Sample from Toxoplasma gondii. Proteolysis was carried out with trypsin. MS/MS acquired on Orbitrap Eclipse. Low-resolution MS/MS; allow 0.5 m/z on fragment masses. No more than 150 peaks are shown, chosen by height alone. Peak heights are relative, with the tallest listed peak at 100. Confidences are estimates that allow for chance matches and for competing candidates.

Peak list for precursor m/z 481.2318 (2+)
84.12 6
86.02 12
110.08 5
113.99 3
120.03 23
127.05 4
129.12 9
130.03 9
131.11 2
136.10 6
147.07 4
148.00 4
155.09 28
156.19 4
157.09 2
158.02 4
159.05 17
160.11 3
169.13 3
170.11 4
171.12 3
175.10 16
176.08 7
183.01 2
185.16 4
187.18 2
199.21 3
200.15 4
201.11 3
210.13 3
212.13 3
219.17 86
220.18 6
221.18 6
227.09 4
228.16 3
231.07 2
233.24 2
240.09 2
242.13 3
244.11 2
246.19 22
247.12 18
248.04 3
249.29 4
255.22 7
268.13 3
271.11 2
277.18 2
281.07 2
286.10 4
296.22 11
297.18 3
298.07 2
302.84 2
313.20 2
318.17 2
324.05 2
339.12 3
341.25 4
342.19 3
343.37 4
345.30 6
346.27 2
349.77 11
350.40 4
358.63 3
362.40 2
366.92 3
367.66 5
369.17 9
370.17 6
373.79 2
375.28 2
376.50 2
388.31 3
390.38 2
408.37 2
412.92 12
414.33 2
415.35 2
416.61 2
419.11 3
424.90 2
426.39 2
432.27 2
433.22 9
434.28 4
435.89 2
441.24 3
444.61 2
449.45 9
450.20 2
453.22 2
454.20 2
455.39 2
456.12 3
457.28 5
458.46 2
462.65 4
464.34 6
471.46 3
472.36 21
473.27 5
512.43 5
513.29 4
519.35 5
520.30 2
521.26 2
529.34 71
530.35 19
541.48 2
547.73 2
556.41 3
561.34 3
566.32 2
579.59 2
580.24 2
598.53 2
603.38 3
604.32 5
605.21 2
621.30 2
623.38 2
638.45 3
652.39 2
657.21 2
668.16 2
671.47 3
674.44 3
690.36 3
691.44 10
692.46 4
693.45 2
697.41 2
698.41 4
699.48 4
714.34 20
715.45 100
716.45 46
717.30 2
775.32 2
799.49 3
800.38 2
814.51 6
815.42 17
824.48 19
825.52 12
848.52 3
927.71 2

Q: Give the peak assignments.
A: 175.10 is y1 +R, 246.19 is y2 +A, 375.28 is y3 +E, 529.34 is y5 +GP, 715.45 is y6 +W, 814.51 is y7 +V, 433.22 is b3 +M[Oxidation]VW, 120.03 is a1, 219.17 is a2, 159.05 is W immonium, 530.35 is y5 iso1

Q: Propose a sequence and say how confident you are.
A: M[Oxidation]VWGPEAR 99%

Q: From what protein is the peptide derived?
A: GOLD domain-containing protein (TGME49_289800, A0A125YFZ6), residues 142 to 149.

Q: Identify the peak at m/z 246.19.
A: You are looking at y2 at m/z 246.19, which corresponds to the last 2 residues (AR), charge 1+.